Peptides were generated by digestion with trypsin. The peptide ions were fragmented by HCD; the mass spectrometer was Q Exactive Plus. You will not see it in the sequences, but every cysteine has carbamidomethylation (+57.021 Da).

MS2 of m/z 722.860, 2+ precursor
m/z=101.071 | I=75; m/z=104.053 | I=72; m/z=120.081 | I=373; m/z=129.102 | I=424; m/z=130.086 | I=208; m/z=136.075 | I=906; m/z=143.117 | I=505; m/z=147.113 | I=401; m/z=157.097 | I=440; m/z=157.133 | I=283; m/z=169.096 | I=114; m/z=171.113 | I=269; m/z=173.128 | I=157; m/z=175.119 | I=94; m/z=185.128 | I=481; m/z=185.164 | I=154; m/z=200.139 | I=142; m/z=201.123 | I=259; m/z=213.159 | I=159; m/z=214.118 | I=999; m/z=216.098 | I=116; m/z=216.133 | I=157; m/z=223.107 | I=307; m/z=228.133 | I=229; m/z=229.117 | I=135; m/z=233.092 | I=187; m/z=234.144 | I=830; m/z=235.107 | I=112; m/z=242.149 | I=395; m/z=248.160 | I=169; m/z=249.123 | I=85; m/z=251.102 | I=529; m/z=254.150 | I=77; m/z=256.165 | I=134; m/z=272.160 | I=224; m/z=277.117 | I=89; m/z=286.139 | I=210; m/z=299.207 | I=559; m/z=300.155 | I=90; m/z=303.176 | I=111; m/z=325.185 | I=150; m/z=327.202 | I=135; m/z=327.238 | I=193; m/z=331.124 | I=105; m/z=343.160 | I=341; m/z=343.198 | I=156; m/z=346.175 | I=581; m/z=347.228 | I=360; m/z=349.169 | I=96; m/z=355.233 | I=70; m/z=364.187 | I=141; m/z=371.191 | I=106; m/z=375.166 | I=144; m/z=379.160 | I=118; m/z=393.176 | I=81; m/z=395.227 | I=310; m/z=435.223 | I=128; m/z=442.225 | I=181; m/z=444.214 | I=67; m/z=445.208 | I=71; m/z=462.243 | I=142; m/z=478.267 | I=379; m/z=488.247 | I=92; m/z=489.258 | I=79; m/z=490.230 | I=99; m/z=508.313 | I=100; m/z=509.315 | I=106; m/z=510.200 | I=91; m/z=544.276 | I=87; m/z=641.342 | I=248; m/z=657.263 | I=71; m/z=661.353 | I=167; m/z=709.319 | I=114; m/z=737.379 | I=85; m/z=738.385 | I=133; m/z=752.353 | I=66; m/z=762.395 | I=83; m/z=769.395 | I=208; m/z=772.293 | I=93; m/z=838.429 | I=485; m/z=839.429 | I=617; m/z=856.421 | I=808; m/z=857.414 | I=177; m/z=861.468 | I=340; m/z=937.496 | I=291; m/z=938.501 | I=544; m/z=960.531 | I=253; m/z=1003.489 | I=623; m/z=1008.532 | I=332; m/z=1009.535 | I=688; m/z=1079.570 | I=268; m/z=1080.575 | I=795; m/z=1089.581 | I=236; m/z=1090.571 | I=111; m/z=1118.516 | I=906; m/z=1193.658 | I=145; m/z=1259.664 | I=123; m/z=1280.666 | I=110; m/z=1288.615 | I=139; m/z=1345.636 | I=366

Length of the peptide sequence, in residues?
13 residues.

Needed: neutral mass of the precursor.
Take the m/z, subtract 1.00728, multiply what remains by 2, and you get 1443.705 Da.

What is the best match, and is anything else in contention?
#1 VGGLDFSQYMISK (very strong, 99%)

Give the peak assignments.
214.118 is b3 | 136.075 is imm(Y) | 1118.516 is y9 | 234.144 is y2 | 856.421 is y7 | 1003.489 is y8 | 299.207 is a4 | 157.097 is b2 | 129.102 is a2 | 147.113 is y1 | 478.267 is y4 | 120.081 is imm(F) | 1345.636 is y12 | 347.228 is y3 | 343.160 is int(GGLD) | 228.133 is int(GGL) | 286.139 is int(GLD) | 130.086 is y1-NH3 | 769.395 is y6 | 442.225 is b5 | 216.133 is y2-H2O | 1288.615 is y11 | 327.202 is b4 | 379.160 is int(SQY) | 510.200 is int(SQYM) | 101.071 is imm(Q) | 104.053 is imm(M)
Probable second peptide in the scan: YSIAAVTNDIFTK, charge 2, m/z 721.88; its peaks: 248.160 is y2 | 251.102 is b2 | 364.187 is b3 | 395.227 is y3 | 435.223 is b4 | 508.313 is y4 | 737.379 is y6 | 838.429 is y7 | 937.496 is y8 | 1008.532 is y9 | 1079.570 is y10